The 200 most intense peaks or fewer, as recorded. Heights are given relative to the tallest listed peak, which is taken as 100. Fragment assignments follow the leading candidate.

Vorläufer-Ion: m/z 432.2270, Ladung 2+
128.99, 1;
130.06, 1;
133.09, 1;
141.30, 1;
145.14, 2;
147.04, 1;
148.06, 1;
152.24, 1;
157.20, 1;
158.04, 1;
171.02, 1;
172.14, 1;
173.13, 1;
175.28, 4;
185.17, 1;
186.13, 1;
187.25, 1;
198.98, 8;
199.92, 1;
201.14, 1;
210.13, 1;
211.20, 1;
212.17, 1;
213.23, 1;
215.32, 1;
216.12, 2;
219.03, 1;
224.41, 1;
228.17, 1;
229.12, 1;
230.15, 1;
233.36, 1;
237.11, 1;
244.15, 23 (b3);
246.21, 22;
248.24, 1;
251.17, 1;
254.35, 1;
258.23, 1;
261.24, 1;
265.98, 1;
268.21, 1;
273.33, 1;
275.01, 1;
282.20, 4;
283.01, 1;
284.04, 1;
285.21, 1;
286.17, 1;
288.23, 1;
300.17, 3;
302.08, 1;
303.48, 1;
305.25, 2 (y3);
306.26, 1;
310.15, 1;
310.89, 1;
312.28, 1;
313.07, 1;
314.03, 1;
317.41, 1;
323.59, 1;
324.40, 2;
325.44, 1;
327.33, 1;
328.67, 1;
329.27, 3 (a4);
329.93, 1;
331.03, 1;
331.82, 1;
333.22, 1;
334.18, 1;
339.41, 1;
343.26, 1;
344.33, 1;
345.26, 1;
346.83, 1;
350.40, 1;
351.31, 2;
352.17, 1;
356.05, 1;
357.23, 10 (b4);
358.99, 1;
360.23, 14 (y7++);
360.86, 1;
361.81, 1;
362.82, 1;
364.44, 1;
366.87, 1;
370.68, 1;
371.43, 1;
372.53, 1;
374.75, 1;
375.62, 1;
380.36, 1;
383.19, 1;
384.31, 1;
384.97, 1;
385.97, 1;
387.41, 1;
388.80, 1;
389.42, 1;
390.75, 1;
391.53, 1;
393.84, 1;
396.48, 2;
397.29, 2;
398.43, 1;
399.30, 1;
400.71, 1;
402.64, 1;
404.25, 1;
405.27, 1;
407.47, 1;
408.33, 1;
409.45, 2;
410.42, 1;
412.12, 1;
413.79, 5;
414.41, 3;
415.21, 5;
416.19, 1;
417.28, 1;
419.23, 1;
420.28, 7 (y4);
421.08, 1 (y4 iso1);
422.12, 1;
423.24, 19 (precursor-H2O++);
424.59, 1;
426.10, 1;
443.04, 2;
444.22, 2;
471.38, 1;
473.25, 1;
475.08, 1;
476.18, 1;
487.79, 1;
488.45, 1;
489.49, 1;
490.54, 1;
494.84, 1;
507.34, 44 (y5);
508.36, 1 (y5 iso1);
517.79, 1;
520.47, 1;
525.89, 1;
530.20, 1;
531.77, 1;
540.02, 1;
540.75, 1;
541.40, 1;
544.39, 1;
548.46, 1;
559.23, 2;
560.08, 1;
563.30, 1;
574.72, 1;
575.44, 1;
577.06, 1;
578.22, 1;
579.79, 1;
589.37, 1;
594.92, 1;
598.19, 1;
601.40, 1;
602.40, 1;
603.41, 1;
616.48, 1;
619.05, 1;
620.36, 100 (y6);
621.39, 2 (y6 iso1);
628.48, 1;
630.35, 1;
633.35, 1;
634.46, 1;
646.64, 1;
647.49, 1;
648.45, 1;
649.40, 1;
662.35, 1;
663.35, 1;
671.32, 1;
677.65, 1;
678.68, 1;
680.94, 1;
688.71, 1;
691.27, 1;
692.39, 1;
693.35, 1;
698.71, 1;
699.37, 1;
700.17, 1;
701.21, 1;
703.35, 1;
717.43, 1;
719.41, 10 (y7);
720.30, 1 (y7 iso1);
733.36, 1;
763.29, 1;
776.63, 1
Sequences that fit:
1. SGVLSDGTK [confident]
Chemical formula: C35H62N10O15
Monoisotopic mass: 862.4396 Da
Precursor error: -0.2 ppm
Intensity explained: 63%
Cleavages seen: 5 of 8
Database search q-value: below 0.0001
Neutral mass: 862.439 Da
Order not fixed by the main ion series: S1-G2, G7-K9

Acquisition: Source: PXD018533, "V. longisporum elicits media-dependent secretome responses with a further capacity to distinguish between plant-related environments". The sample analysed here came from Verticillium longisporum. The sample: strain: Vl43; material: culture supernatant (exoproteome); medium: simulated xylem medium; time: 4 days in test medium after 4 days pre-culture. The protease here was trypsin. Instrument: LTQ Orbitrap Velos (fragmentation by CID). Fragment masses are of low resolution, good to about 0.5 m/z.